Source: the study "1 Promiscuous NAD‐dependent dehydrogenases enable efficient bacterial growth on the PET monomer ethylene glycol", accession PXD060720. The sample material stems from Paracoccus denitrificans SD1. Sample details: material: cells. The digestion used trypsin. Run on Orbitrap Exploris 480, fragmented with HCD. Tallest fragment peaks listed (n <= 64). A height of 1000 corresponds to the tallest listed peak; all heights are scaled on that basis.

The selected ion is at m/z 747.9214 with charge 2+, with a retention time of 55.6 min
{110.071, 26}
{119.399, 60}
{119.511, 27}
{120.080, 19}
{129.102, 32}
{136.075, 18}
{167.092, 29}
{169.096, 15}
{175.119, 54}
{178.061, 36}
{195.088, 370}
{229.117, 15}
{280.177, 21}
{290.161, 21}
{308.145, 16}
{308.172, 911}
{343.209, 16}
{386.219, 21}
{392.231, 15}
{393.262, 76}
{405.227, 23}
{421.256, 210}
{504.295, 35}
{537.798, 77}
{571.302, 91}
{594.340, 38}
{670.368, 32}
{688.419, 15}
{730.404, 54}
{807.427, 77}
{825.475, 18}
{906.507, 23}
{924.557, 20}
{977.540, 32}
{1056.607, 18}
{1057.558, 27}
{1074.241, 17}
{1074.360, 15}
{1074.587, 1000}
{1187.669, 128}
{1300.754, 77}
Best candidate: GHLIPAVHVPMPAR - 0.99
Modifications: none
Theoretical neutral mass: 1493.8289 Da
Precursor error: -0.5 ppm
Explained intensity: 90%
Bonds covered: 10 of 13
Protein match: ATP-dependent carboxylate-amine ligase domain protein, ATP-grasp (Pden_3552, A1B7X8)
Species: Paracoccus denitrificans
Precursor neutral mass: 1493.828 Da
Residues the ladder does not order: G1-H2, P10-M11, P12-A13
Marked peaks:
110.071,imm H
167.092,a2
169.096,int PA
175.119,y1
195.088,b2
280.177,a3
290.161,b3-H2O
308.172,b3
343.209,y3
393.262,a4
405.227,int PAVH
421.256,b4
504.295,int PAVHV
537.798,y10²⁺
571.302,y5
594.340,y11²⁺
670.368,y6
688.419,b7
807.427,y7
825.475,b8
906.507,y8
977.540,y9
1057.558,y10-NH3
1074.587,y10
1187.669,y11
1300.754,y12